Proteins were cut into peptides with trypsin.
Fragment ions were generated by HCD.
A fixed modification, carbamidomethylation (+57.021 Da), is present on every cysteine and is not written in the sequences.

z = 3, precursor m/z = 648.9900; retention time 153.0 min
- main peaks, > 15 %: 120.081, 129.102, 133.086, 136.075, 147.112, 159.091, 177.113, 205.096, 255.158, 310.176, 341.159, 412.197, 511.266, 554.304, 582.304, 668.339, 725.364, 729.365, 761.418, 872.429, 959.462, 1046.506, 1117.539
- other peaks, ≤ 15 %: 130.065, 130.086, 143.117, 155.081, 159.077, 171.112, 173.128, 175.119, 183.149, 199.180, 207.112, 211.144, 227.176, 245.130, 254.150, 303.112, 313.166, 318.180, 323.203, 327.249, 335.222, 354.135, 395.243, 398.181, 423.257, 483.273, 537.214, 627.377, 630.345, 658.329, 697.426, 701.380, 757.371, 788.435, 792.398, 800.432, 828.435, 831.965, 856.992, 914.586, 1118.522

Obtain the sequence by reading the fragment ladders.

Precursor: m/z 648.9900; charge: 3+; neutral mass: 1943.948 Da.

For the y series, read from the C-terminus and start from water plus a proton (19.018):
y1 147.112: +128.094 = K
y2 310.176: +163.064 = Y
y3 423.257: +113.081 = L/I
y4 554.304: +131.047 = M
y5 668.339: +114.035 = N
y6 725.364: +57.025 = G
y7 872.429: +147.065 = F
y8 959.462: +87.033 = S
y9 1046.506: +87.044 = S
y10 1117.539: +71.033 = A
MH+ minus the last y ion: 827.42 = a gap of unknown composition

Reading the b ions from the N-terminus, with a proton (1.007) as the start:
b2 205.096: +204.089 = a gap that may be F + G (this step gives no order)
b3 318.180: +113.084 = L/I
b? 658.329: +340.149 = a gap of unknown composition
b? 729.365: +71.036 = A
b? 828.435: +99.070 = V

Result: [204.089 Da]L[340.149 Da]AVASSFGNMLYK, incomplete where a mass is shown. Read L as L or I.

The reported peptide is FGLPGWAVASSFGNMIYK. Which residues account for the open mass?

The gap of 204.089 is FG, calculated 204.090.
The gap of 340.149 is PGW, calculated 340.154.
Calculated mass 1943.960 Da; observed 1943.948 Da.

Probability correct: 0.99
Marked peaks: 120.081 is imm F | 129.102 is y1-H2O | 130.086 is y1-NH3 | 136.075 is imm Y | 143.117 is int GL-CO | 147.112 is y1 | 155.081 is int PG | 159.077 is int AS | 159.091 is imm W | 171.112 is int GL | 183.149 is int LP-CO | 205.096 is b2 | 211.144 is int LP | 245.130 is int MI | 303.112 is int GNM | 310.176 is y2 | 318.180 is b3 | 341.159 is int PGW | 412.197 is int PGWA | 423.257 is y3 | 511.266 is int PGWAV | 554.304 is y4 | 582.304 is int PGWAVA | 658.329 is b6 | 668.339 is y5 | 725.364 is y6 | 729.365 is b7 | 757.371 is y14-NH3 2+ | 828.435 is b8 | 872.429 is y7 | 959.462 is y8 | 1046.506 is y9 | 1117.539 is y10